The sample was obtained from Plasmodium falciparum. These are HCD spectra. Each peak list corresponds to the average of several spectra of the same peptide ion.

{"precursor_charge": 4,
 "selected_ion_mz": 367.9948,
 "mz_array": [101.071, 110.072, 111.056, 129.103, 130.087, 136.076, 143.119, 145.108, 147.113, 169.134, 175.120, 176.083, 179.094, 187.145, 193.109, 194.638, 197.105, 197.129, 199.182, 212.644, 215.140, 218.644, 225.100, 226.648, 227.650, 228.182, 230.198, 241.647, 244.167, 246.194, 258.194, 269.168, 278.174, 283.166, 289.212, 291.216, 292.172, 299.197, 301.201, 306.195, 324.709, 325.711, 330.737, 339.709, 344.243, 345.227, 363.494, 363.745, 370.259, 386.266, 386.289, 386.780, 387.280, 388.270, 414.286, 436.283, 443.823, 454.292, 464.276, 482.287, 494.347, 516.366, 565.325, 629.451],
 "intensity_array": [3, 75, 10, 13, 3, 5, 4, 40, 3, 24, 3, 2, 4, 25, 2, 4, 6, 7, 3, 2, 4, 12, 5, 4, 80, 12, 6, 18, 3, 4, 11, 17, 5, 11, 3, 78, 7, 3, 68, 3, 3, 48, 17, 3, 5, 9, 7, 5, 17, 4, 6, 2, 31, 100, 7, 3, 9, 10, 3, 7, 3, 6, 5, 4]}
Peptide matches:
  [+144.1021]-LSHTILK[+144.1021]PK[+144.1021]: 99%
Modifications: an iTRAQ 4-plex tag on the N-terminus, an iTRAQ 4-plex tag on K7 and an iTRAQ 4-plex tag on K9 | Chemical formula: C60[13C]9H121N16[15N]3O15 | Monoisotopic mass: 1467.9503 Da | Matched intensity: 58% | Cleavages seen: 8 of 8 | Protein match: Inositol-3-phosphate synthase 1 (INO1, Q8I3Y8) | Organism: Plasmodium falciparum | Residues whose order the peaks leave open: none
Peaks accounted for: imm. H at 110.072, whole tag at 145.108, internal TI-28 at 187.145, y2^2 at 194.638, internal SH-28 at 197.105, internal TI-18 at 197.129, internal TI at 215.140, internal SH at 225.100, a1 at 230.198, b3^2 at 241.647, b1 at 258.194, b4-18^2 at 283.166, y1 at 291.216, b4^2 at 292.172, y3^2 at 330.737, b5-18^2 at 339.709, b2 at 345.227, precursor-18^4 at 363.494, precursor-18^4+i at 363.745, y2-18 at 370.259, internal LK[+144.1021] at 386.289, y4^2 at 387.280, y2 at 388.270, y5^2 at 443.823, a3 at 454.292, b3-18 at 464.276, b3 at 482.287, y6^2 at 494.347, b4-18 at 565.325